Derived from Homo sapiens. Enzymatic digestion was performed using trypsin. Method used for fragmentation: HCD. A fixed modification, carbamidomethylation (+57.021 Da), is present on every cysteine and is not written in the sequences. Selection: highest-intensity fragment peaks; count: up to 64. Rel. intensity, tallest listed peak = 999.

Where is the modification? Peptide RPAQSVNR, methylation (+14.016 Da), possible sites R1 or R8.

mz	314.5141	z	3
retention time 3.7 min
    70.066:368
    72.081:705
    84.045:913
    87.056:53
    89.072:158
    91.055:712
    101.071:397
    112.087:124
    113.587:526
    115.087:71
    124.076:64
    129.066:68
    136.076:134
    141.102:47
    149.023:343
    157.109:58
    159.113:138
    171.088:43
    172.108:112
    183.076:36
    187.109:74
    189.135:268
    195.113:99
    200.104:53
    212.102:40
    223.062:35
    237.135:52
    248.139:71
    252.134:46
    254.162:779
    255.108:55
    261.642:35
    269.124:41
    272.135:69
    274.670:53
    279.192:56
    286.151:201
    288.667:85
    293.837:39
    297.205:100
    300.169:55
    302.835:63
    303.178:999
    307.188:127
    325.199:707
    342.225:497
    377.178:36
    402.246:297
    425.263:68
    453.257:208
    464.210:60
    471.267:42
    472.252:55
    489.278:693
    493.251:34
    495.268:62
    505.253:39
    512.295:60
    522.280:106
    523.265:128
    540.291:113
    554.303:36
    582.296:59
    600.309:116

The fragment evidence, b2 at 254.162, y2 at 303.178 and b3 at 325.199, agrees with R8 but not with R1. So it is R8: RPAQSVNR[Methyl].

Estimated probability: 99%
Peak identities: 189.14 is y1 +R[Methyl], 303.18 is y2 +N, 402.25 is y3 +V, 489.28 is y4 +S, 254.16 is b2 +RP, 325.20 is b3 +A, 453.26 is b4 +Q, 540.29 is b5 +S, 172.11 is y1-NH3, 286.15 is y2-NH3, 471.27 is y4-H2O, 472.25 is y4-NH3, 600.31 is y5-NH3, 300.17 is y5-H2O 2+, 237.14 is b2-NH3, 307.19 is b3-H2O, 522.28 is b5-H2O, 523.27 is b5-NH3, 261.64 is b5-H2O 2+, 297.21 is a3, 425.26 is a4, 512.30 is a5, 159.11 is int(SV-CO), 187.11 is int(SV), 200.10 is int(AQ), 70.07 is imm P, 72.08 is imm V, 84.05 is imm Q-NH3, 87.06 is imm N, 101.07 is imm Q, 112.09 is imm R-NH3